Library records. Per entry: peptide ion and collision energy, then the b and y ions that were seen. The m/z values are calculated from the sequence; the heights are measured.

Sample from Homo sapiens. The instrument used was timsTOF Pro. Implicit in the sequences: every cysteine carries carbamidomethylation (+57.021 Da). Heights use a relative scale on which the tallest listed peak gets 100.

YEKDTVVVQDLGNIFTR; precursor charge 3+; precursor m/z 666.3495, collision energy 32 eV
[423.235, 41] [y3] [468.251, 60] [y8²⁺] [532.280, 100] [y9²⁺]
[637.283, 37] [b5] [650.362, 93] [y5] [707.383, 90] [y6]
[736.351, 85] [b6] [820.468, 66] [y7] [835.420, 27] [b7]
[934.488, 38] [b8] [935.495, 29] [y8] [1063.553, 59] [y9]
[1177.573, 10] [b10]

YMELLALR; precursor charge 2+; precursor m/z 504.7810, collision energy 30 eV
[295.111, 66] [b2] [424.154, 45] [b3] [472.324, 47] [y4]
[537.238, 50] [b4] [585.408, 49] [y5] [714.451, 78] [y6]
[845.491, 100] [y7]

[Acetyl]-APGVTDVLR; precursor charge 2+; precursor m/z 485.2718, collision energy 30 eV
[387.271, 38] [y3] [502.298, 51] [y4] [603.346, 42] [y5]
[702.414, 26] [y6] [759.436, 100] [y7]

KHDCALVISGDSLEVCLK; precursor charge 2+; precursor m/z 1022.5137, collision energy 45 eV
[541.219, 100] [b4] [612.256, 50] [b5] [725.340, 34] [b6]
[824.408, 46] [b7] [848.455, 41] [y7] [937.492, 46] [b8]
[1020.503, 34] [y9] [1024.524, 69] [b9] [1107.535, 30] [y10]
[1220.619, 43] [y11]

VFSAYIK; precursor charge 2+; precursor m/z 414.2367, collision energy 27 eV
[405.213, 38] [b4] [423.260, 49] [y3] [494.297, 36] [y4]
[581.329, 100] [y5] [728.398, 47] [y6]

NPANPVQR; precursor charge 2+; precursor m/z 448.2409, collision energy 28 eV
[283.140, 21] [b3] [303.178, 21] [y2] [397.183, 15] [b4]
[402.246, 24] [y3] [494.236, 9] [b5] [499.299, 100] [y4]
[593.304, 18] [b6] [613.342, 97] [y5] [684.379, 72] [y6]
[781.432, 7] [y7]

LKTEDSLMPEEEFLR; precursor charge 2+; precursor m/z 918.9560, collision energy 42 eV
[343.234, 22] [b3] [472.277, 25] [b4] [587.304, 20] [b5]
[674.336, 13] [b6] [693.357, 28] [y5] [787.420, 13] [b7]
[918.460, 34] [b8] [919.452, 100] [y7] [1050.492, 30] [y8]
[1163.577, 3] [y9] [1250.609, 18] [y10] [1595.726, 11] [y13]

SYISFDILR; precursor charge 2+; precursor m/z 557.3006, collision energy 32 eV
[251.103, 31] [b2] [288.203, 22] [y2] [364.187, 22] [b3]
[401.287, 46] [y3] [516.314, 29] [y4] [663.382, 100] [y5]
[750.414, 92] [y6] [863.499, 69] [y7]

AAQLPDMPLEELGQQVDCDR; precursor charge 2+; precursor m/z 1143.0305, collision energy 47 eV
[384.224, 100] [b4] [450.177, 71] [y3] [565.203, 84] [y4]
[727.344, 76] [b7] [792.331, 94] [y6] [977.411, 45] [y8]
[1066.524, 71] [b10] [1090.495, 53] [y9] [1308.650, 12] [b12]

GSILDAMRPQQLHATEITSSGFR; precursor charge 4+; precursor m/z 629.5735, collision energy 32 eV
[258.145, 29] [b3] [379.209, 28] [y3] [466.241, 66] [y4]
[486.256, 37] [b5] [553.273, 17] [y5] [557.293, 29] [b6]
[603.299, 35] [y11²⁺] [654.321, 100] [y6] [688.333, 25] [b7]
[767.405, 43] [y7] [836.426, 26] [y15²⁺] [844.435, 55] [b8]
[874.941, 40] [b16²⁺] [896.447, 39] [y8] [914.477, 18] [y16²⁺]
[941.487, 43] [b9] [997.495, 43] [y9] [1015.515, 31] [y18²⁺]
[1068.532, 68] [y10] [1069.546, 60] [b10] [1073.029, 24] [y19²⁺]
[1129.571, 22] [y20²⁺] [1205.591, 29] [y11]

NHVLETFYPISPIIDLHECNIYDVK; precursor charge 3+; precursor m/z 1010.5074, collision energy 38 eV
[252.109, 47] [b2] [351.178, 88] [b3] [464.262, 84] [b4]
[694.352, 68] [b6] [751.398, 20] [y6] [841.420, 64] [b7]
[864.935, 36] [y14²⁺] [926.996, 60] [b16²⁺] [995.525, 59] [b17²⁺]
[1004.484, 71] [b8] [1013.519, 46] [y17²⁺] [1040.472, 25] [y8]
[1095.051, 100] [y18²⁺] [1168.585, 64] [y19²⁺] [1219.109, 52] [y20²⁺]
[1283.630, 43] [y21²⁺] [1340.172, 41] [y22²⁺] [1389.707, 61] [y23²⁺]

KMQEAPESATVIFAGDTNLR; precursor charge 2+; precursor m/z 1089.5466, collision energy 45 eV
[388.201, 75] [b3] [588.281, 51] [b5] [746.379, 100] [y7]
[901.408, 65] [b8] [1277.685, 71] [y12] [1590.812, 10] [y15]

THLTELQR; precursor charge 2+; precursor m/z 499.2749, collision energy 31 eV
[239.114, 23] [b2] [303.178, 8] [y2] [352.198, 8] [b3]
[416.262, 12] [y3] [453.246, 9] [b4] [545.304, 18] [y4]
[582.288, 8] [b5] [646.352, 79] [y5] [695.372, 8] [b6]
[759.436, 100] [y6] [896.495, 7] [y7]

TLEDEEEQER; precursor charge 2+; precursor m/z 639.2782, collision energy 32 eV
[561.263, 100] [y4] [690.305, 89] [y5] [819.348, 75] [y6]
[934.375, 89] [y7] [1063.417, 84] [y8]